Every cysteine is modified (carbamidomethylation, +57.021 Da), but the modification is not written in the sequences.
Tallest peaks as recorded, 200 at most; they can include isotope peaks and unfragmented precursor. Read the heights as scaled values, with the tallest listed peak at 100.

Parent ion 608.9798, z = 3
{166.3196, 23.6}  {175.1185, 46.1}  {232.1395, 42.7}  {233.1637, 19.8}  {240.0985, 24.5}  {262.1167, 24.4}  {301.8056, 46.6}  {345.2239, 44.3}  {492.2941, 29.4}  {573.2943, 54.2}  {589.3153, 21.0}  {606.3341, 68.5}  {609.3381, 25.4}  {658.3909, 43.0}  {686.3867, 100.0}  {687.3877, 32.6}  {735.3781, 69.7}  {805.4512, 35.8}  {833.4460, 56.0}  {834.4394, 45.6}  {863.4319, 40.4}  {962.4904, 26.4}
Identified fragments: y1 +R (175.1185), y2 +G (232.1395), y3 +L (345.2239), y4 +F (492.2941), y5 +N (606.3341), y6 +E (735.3781), y7 +Q (863.4319), b5 (573.2943), b6 +I (686.3867), b7 +F (833.4460), b8 +E (962.4904), y5-NH3 (589.3153), a6 (658.3909), a7 (805.4512), internal NF (262.1167), b6 isotope (687.3877)
Candidate: DSRLTIFEQENFLGR
Probability correct: 0.99
Modifications: none
Calculated monoisotopic mass: 1823.9166 Da
Explained intensity: 80%
Bonds covered: 10 of 14

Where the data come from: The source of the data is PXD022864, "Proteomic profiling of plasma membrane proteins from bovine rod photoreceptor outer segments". The study's record names Bos taurus and Mus musculus. Conditions of this sample: material: retina serial section; section number: 1. Proteins were cut into peptides with trypsin. Which instrument and fragmentation? Q Exactive HF and HCD.